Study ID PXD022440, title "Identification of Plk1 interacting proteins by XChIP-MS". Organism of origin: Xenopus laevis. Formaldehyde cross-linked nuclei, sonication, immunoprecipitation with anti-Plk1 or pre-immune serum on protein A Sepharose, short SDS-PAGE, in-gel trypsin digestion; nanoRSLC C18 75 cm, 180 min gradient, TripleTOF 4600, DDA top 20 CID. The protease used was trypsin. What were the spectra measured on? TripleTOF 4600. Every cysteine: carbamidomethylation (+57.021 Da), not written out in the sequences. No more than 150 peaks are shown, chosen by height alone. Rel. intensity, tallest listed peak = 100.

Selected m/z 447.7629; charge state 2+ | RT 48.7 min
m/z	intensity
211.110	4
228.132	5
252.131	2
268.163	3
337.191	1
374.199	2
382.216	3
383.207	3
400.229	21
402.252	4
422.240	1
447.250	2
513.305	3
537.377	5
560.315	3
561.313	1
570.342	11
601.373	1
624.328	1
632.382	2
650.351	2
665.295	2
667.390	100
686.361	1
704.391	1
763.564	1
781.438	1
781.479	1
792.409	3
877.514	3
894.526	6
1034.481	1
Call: LNPGLPQR
Probability correct: 99%
Theoretical neutral mass: 893.5083 Da; Error: +3.3 ppm; Share of listed intensity explained: 76%; Cleavages seen: 5 of 7; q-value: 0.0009; Stretches of unproven order: P6-R8
Ions assigned:
b2-NH3 211.11
b2 228.13
internal-PGL 268.16
y3-NH3 383.21
y3 400.23
y4 513.31
y5 570.34
y6-NH3 650.35
y6 667.39
y7 781.44